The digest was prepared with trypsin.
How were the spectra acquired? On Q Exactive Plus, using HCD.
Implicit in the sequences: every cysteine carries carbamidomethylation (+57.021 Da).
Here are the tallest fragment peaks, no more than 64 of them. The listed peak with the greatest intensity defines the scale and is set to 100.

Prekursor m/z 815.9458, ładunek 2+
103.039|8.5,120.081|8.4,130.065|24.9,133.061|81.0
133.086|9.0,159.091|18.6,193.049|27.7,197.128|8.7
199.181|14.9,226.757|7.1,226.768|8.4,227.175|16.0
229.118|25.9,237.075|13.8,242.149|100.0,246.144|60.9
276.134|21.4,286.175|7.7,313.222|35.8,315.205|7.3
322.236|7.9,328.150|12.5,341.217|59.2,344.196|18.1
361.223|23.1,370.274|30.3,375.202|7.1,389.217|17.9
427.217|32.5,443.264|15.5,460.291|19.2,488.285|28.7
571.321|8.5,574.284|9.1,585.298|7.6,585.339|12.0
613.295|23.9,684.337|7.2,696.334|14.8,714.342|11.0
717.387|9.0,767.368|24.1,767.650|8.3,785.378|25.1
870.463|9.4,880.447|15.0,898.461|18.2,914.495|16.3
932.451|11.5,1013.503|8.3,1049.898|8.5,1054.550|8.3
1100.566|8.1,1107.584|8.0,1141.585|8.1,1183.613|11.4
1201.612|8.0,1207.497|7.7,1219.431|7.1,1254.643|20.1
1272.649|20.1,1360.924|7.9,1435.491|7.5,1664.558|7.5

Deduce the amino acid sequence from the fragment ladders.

At charge 2+, a precursor m/z of 815.9458 gives a neutral mass of 1629.877 Da.

y series, reading in from the C-terminus, initial value water plus a proton (19.018):
y1 133.061: +114.043 = N
y2 246.144: +113.083 = L/I
y ion 717.387: +471.243 = a gap, not read here
From the final y ion to the whole peptide (MH+): 913.50 = a gap, not read here

b ions read from the N-terminal end; the starting point is a proton (1.007):
b ion 242.149: +241.142 = a gap, perhaps L/I + Q
b ion 341.217: +99.068 = V
b ion 488.285: +147.068 = F
b ion 585.339: +97.054 = P
b ion 914.495: +329.156 = a gap, not read here
b ion 1100.566: +186.071 = W
b ion 1201.612: +101.046 = T
b ion 1272.649: +71.037 = A
The last b ion falls 340.22 short of MH+ minus water, which corresponds to a gap, not read here

b 1272.649 plus y 246.144 differs from the neutral mass plus two protons by 113.10 = L/I

These steps get as far as <241.142>VFP<329.156>WTALLN, leaving the gaps open. Any L could be I.

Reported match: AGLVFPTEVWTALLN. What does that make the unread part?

- AGL: calculated 241.143, observed 241.142
- TEV: calculated 329.159, observed 329.156
Its calculated mass is 1629.877 Da, and the precursor gives 1629.877.

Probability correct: 99%
Peak annotations: imm(F) (120.081); y_1 (133.061); imm(W) (159.091); internal LL-CO (199.181); internal LL (227.175); y_2-NH3 (229.118); b_3 (242.149); y_2 (246.144); internal TAL (286.175); a_4 (313.222); internal PTE (328.150); b_4 (341.217); internal VFP (344.196); internal PTEV (427.217); a_5 (460.291); b_5 (488.285); b_6 (585.339); internal PTEVW (613.295); internal PTEVWT (714.342); y_6 (717.387); b_9 (914.495); b_10 (1100.566); b_11-H2O (1183.613); b_11 (1201.612); b_12-H2O (1254.643); b_12 (1272.649)